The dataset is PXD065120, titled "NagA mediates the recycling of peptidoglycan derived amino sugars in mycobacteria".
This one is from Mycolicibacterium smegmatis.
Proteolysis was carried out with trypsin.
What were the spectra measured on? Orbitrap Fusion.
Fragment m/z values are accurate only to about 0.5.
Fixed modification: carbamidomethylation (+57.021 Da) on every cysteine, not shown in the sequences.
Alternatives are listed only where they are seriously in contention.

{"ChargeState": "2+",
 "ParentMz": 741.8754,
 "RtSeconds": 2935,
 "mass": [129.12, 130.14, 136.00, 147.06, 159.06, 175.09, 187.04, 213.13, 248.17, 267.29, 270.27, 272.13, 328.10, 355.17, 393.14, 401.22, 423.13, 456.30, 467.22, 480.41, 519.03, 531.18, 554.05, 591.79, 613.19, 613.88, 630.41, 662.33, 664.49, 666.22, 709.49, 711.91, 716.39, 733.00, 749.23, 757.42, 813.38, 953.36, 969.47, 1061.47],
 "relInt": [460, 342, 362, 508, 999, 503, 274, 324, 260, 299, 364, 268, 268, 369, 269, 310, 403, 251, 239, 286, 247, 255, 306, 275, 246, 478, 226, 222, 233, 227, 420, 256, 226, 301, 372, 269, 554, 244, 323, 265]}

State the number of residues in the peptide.
The peptide has 13 residues.

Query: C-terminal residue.
K, that is, lysine.

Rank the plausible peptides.
DRILDIGYDSSTK
How sure: 99%

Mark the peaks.
- 147.06: y1
- 248.17: y2
- 757.42: y7
- 272.13: b2
- 613.19: b5
- 1061.47: b9
- 531.18: b9++
- 129.12: y1-H2O
- 480.41: b4-H2O
- 733.00: precursor-H2O++
- 136.00: imm. Y

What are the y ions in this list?
y1, y2 and y7.

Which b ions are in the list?
b2, b5 and b9.